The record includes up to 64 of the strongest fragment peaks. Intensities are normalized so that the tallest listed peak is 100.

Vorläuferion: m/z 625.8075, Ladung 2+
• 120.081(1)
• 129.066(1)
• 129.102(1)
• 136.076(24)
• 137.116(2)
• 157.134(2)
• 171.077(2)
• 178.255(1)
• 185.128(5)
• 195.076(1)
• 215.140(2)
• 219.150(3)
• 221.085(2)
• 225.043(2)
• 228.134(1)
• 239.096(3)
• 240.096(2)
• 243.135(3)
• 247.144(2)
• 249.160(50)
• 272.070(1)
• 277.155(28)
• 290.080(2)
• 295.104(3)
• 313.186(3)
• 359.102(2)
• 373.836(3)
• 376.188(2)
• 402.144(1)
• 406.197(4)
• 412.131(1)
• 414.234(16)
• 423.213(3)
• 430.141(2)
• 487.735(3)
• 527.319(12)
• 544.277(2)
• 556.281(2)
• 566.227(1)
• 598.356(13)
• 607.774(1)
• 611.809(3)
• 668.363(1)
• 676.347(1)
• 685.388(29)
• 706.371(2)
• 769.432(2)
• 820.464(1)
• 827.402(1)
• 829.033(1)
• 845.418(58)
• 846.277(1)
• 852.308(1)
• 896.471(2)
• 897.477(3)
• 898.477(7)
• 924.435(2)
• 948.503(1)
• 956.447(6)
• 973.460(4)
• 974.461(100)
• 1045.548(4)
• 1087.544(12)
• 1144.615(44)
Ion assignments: y(1) +R[Label:13C(6)15N(4)] (185.128), y(2) +Q (313.186), y(3) +T (414.234), y(4) +L (527.319), y(5) +A (598.356), y(6) +S (685.388), y(7) +C[Carbamidomethyl] (845.418), y(7)^2+ (423.213), y(8) +E (974.461), y(8)^2+ (487.735), y(9) +L (1087.544), y(9)^2+ (544.277), b(2) +YL (277.155), b(3) +E (406.197), b(4) +C[Carbamidomethyl] (566.227), y(6)-NH3 (668.363), y(7)-H2O (827.402), y(8)-H2O (956.447), a(2) (249.160), int LT (215.140), int LE (243.135), int EC[Carbamidomethyl]-H2O (272.070), int EC[Carbamidomethyl] (290.080), imm. Y (136.076)
Suggested sequence: YLEC[Carbamidomethyl]SALTQR[Label:13C(6)15N(4)], confident, 99%
PTMs: carbamidomethylation on C4 and a heavy SILAC label on R10 | Calculated mass: 1249.6000 Da | Share of listed intensity explained: 75% | Precursor neutral mass: 1249.600 Da | Order not fixed by the main ion series: none

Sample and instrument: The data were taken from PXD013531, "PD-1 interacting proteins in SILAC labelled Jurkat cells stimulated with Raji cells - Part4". The sample was sourced from Homo sapiens. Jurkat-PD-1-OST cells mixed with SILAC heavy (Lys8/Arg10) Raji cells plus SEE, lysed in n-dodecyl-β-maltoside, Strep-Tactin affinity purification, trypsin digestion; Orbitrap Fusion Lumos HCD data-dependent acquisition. Sample details: strain: Jurkat T cells with heavy-labelled Raji B cells; material: PD-1-OST affinity-purified complexes from cell lysate; extract: Strep-Tactin affinity purification. Cleaved with trypsin. Measured on Orbitrap Fusion Lumos. Processing: isotope clusters collapsed and converted to charge 1; other peaks left as measured.